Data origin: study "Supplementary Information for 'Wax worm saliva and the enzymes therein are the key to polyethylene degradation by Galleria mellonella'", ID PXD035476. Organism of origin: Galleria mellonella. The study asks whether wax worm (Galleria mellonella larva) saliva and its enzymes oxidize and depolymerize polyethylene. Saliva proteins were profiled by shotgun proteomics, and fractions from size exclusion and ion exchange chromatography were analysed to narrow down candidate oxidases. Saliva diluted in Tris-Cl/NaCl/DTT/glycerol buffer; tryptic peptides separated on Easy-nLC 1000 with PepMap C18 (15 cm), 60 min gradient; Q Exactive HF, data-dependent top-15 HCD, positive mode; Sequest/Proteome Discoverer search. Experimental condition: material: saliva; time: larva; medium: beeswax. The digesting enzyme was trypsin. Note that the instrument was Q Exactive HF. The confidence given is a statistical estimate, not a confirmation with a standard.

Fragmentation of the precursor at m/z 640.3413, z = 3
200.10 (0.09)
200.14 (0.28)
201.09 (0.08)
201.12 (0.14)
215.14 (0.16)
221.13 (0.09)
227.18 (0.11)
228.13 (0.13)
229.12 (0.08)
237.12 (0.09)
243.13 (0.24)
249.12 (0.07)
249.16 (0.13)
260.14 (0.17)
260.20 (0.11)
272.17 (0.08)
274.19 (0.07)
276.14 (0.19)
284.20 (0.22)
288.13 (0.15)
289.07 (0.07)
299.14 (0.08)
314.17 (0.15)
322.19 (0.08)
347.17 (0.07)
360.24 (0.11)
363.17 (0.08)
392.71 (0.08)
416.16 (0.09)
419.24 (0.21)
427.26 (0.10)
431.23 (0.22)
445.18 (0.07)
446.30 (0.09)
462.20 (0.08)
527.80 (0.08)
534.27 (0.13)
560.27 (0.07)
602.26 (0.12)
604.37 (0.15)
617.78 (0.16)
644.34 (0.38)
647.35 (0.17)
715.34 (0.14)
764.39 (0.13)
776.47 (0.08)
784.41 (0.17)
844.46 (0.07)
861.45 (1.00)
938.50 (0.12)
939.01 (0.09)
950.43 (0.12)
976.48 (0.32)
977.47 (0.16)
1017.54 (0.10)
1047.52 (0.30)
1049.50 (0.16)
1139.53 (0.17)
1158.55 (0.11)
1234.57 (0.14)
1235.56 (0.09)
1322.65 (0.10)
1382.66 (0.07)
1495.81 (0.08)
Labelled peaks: 260.20 [y2+ +IK]; 446.30 [y3+ +K(cm)]; 604.37 [y5+ +SA]; 764.39 [y6+ +C(cam)]; 861.45 [y7+ +P]; 431.23 [y7++]; 976.48 [y8+ +D]; 1047.52 [y9+ +A]; 1322.65 [y11+ +FQ]; 284.20 [b3+ +VAI]; 215.14 [y3-NH3++]; 1158.55 [y10-NH3+]; 314.17 [internal LEA]; 347.17 [internal AFQ]; 416.16 [internal PC(cam)SA]; 427.26 [internal AILE]; 462.20 [internal FQAD]; 602.26 [internal PC(cam)SAK(cm)]; 715.34 [internal PC(cam)SAK(cm)I]
Call: VAILEAFQADPC(cam)SAK(cm)IK
Conf.: 0.75
Also possible: none
Observed mass: 1918.002 Da